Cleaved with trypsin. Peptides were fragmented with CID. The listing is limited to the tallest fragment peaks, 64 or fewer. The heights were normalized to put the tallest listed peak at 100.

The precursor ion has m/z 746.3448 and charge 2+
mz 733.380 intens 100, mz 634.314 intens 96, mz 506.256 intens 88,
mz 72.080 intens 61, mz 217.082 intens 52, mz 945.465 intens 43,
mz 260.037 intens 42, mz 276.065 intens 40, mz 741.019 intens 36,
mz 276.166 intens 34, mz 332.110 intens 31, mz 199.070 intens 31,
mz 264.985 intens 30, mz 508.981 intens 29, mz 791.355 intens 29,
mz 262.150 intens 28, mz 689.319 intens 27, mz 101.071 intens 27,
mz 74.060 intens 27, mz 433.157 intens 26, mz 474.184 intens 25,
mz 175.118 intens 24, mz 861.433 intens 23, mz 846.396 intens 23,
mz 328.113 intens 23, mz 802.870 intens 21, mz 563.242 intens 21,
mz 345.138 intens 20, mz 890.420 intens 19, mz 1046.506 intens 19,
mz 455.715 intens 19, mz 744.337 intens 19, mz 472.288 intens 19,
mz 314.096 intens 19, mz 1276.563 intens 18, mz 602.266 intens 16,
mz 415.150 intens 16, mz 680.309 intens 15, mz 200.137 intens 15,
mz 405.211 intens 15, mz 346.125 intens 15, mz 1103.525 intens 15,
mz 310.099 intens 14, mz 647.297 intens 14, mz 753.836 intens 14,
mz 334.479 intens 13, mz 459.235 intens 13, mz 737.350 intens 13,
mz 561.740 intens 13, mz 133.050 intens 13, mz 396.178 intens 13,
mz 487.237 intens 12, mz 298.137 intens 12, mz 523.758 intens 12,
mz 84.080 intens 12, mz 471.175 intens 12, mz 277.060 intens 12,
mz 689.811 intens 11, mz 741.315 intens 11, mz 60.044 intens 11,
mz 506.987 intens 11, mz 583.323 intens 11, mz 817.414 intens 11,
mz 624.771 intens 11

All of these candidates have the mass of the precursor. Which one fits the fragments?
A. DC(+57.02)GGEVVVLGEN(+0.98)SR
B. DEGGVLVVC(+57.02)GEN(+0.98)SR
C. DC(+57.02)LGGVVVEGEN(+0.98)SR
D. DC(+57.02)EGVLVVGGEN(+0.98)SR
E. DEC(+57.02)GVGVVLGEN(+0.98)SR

C fits best.

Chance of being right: 95%
Identified fragments: 60.044 (S immonium), 72.080 (V immonium), 175.118 (y1), 262.150 (y2), 276.065 (b2), 314.096 (internal EN(+0.98)S-18), 332.110 (internal EN(+0.98)S), 396.178 (y7(2+)), 523.758 (y10(2+)), 563.242 (y5), 602.266 (b6), 680.309 (y13-17(2+)), 737.350 (precursor-18(2+)), 791.355 (y7), 890.420 (y8), 1046.506 (y10), 1103.525 (y11)